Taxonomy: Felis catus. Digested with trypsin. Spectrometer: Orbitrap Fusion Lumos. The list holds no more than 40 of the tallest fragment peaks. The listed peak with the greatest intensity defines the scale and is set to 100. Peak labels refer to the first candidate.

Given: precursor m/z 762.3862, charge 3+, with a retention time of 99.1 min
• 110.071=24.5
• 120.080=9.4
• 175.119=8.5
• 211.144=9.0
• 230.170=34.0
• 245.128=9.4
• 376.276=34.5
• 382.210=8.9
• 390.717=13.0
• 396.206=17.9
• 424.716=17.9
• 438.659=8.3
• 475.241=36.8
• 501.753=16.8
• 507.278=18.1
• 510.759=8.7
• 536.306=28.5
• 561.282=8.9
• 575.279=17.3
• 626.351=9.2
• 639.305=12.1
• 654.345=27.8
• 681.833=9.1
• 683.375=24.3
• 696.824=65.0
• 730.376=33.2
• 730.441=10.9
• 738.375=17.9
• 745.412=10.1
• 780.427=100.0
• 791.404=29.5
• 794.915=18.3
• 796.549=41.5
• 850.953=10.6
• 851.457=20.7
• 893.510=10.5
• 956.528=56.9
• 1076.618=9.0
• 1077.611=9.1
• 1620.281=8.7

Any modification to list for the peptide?
Yes; a TMT 6/10/11-plex tag on the N-terminus, carbamidomethylation on C14 and a TMT 6/10/11-plex tag on K15.

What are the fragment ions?
imm H 110.071
imm F 120.080
internal LP 211.144
intact tag 230.170
internal PF 245.128
y1 376.276
y4++ 390.717
b4++ 396.206
b5++ 424.716
b6++ 475.241
b7-H2O++ 501.753
b2 507.278
b7++ 510.759
y2 536.306
b8++ 575.279
a3 626.351
b9++ 639.305
b3 654.345
y3 683.375
b10++ 696.824
y4 780.427
b4 791.404
y5 893.510

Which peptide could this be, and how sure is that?
[+229.1629]-YNFHGTAEQDLPFC[+57.0215]K[+229.1629] - 99%

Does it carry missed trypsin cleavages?
Zero.

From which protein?
Tyrosine-protein kinase (CSK, A0ABI8A1D8), residues 18 to 32.